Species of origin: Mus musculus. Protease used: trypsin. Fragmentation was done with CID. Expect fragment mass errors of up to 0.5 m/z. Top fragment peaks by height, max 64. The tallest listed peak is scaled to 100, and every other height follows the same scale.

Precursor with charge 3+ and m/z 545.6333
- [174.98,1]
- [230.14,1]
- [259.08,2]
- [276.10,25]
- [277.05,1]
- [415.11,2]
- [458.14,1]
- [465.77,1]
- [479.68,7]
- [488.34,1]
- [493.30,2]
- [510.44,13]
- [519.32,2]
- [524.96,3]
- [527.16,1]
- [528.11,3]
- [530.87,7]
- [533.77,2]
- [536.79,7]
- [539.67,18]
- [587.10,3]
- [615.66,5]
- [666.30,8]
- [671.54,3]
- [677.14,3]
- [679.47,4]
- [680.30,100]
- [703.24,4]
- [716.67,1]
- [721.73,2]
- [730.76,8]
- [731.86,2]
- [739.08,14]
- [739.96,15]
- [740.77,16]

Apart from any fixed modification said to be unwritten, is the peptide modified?
Reportable modification: yes; a TMT 6/10/11-plex tag on the N-terminus and a TMT 6/10/11-plex tag on K2.

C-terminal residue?
Arginine, R.

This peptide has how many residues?
The peptide is 11 residues long.

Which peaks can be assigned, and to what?
276.10 (y2 +TR); 677.14 (y6); 479.68 (b5++); 536.79 (b6++ +N); 680.30 (b9++ +TGE); 730.76 (b10++ +T); 671.54 (b9-H2O++); 539.67 (p-H2O+++)

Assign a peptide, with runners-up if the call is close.
1. (+229.16)-GK(+229.16)GQENTGETR (confidence 0.99)

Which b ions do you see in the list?
b5, b6, b9 and b10.